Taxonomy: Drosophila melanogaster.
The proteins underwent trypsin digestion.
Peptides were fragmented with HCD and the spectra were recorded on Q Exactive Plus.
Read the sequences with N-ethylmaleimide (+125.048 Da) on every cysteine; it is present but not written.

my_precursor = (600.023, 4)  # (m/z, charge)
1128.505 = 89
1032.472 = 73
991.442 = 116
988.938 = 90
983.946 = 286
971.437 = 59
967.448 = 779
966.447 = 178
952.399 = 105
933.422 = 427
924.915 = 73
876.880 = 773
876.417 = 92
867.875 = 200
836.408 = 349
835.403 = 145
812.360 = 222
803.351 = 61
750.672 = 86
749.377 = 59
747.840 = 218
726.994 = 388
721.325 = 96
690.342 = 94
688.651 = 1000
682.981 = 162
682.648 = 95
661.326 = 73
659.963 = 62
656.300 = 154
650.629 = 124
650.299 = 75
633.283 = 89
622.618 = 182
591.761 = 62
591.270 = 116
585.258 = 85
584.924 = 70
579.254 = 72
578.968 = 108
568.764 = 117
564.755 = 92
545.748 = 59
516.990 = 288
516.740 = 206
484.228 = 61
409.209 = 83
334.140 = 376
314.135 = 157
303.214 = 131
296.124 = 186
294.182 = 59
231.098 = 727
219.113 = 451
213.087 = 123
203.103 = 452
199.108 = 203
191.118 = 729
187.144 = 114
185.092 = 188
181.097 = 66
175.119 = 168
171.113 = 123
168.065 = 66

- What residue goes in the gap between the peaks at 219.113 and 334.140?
  The gap is 115.027, which matches aspartate (D), residue mass 115.027.

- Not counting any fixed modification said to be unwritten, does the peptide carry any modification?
  None to report.

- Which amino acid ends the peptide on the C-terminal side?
  Arginine (R).

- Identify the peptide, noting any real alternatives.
  FADPTIEETQHHDSQNDEKR
P(correct): 0.99

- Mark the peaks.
  * 175.119 = y1
* 303.214 = y2
* 661.326 = y5
* 876.417 = y7
* 991.442 = y8
* 1128.505 = y9
* 564.755 = y9(2+)
* 633.283 = y10(2+)
* 747.840 = y12(2+)
* 812.360 = y13(2+)
* 876.880 = y14(2+)
* 584.924 = y14(3+)
* 933.422 = y15(2+)
* 622.618 = y15(3+)
* 983.946 = y16(2+)
* 656.300 = y16(3+)
* 1032.472 = y17(2+)
* 688.651 = y17(3+)
* 516.740 = y17(4+)
* 726.994 = y18(3+)
* 750.672 = y19(3+)
* 219.113 = b2
* 334.140 = b3
* 803.351 = y13-H2O(2+)
* 867.875 = y14-H2O(2+)
* 924.915 = y15-NH3(2+)
* 191.118 = a2
* 171.113 = PT-CO internal
* 181.097 = PT-H2O internal
* 185.092 = DP-CO internal
* 199.108 = PT internal
* 203.103 = ET-CO internal
* 213.087 = DP internal
* 231.098 = ET internal
* 296.124 = DPT-H2O internal
* 314.135 = DPT internal
* 516.990 = y17(4+) iso1
* 585.258 = y14(3+) iso1